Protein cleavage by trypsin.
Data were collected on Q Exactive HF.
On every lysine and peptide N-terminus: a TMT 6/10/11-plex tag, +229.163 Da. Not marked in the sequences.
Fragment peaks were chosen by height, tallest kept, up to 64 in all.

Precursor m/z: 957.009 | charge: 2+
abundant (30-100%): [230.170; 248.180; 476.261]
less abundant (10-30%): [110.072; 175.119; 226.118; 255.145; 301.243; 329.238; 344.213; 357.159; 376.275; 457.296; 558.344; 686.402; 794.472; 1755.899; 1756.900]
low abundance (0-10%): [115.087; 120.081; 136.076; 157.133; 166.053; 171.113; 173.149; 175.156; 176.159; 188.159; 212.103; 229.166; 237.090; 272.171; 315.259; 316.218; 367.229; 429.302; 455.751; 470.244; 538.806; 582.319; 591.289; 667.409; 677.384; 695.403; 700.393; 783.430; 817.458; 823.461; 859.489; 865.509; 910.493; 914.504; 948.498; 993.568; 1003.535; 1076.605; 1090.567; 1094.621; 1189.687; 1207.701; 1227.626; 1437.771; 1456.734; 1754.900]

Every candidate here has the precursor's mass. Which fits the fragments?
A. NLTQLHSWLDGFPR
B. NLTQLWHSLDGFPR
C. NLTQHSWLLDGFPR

NLTQHSWLLDGFPR, choice C.

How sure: 99%
Peak identities: 230.170 whole tag; 476.261 y4; 344.213 b1; 110.072 imm H; 255.145 y2-NH3; 175.119 y1; 686.402 b4; 457.296 b2; 558.344 b3; 429.302 a2; 272.171 y2; 1456.734 y12; 1227.626 y10; 823.461 b5; 316.218 a1; 1090.567 y9; 910.493 b6; 1437.771 b10; 948.498 parent-NH3²⁺; 1003.535 y8; 120.081 imm F; 591.289 y5; 817.458 y7